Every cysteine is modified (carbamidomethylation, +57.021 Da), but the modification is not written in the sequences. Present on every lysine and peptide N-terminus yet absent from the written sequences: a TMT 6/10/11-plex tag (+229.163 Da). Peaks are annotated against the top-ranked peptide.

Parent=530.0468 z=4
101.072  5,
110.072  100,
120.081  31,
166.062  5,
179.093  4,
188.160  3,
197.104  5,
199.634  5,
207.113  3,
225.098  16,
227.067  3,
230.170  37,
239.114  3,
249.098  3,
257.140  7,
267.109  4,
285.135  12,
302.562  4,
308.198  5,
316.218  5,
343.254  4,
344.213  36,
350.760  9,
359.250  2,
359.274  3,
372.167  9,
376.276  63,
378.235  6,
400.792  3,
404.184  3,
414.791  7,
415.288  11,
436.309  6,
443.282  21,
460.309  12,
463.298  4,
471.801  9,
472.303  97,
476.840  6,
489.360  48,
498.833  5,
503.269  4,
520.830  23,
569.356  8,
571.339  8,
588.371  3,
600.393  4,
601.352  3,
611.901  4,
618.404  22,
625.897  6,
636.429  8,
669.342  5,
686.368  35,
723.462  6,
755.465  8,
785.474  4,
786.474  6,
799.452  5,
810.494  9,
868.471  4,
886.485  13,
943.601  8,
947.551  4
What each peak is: 376.276 [y1+ +K], 489.360 [y2+ +L], 636.429 [y3+ +F], 723.462 [y4+ +S], 810.494 [y5+ +S], 947.551 [y6+ +H], 344.213 [b1+ +N], 443.282 [b2+ +V], 571.339 [b3+ +Q], 686.368 [b4+ +D], 799.452 [b5+ +I], 886.485 [b6+ +S], 359.250 [y1-NH3+], 669.342 [b4-NH3+], 868.471 [b6-H2O+], 503.269 [b7-H2O++], 316.218 [a1+], 415.288 [a2+], 197.104 [int SH-CO], 225.098 [int SH], 257.140 [int HF-CO], 285.135 [int HF], 372.167 [int SHF], 101.072 [Imm-Q], 110.072 [Imm-H], 120.081 [Imm-F], 230.170 [tag ion]
Candidate: NVQDISHFHSSFLK (near certain, 99%)
PTMs: only the fixed ones
Molecular formula: C91[13C]8H151N23[15N]2O26
Calculated mass: 2116.1471 Da
Bond coverage: 12 of 13
From protein: Obscurin (Obscn, A2AAJ9)
Position in protein: 6692-6705
Species: Mus musculus
Precursor neutral mass: 2116.158 Da
Order taken from the database: H7-F8

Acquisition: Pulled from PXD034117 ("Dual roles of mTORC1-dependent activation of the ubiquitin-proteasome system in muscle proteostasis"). Taxonomy: Mus musculus. Sample details: material: skeletal muscle. Proteins were proteolysed with trypsin. Tandem mass spectra were obtained on Q Exactive HF.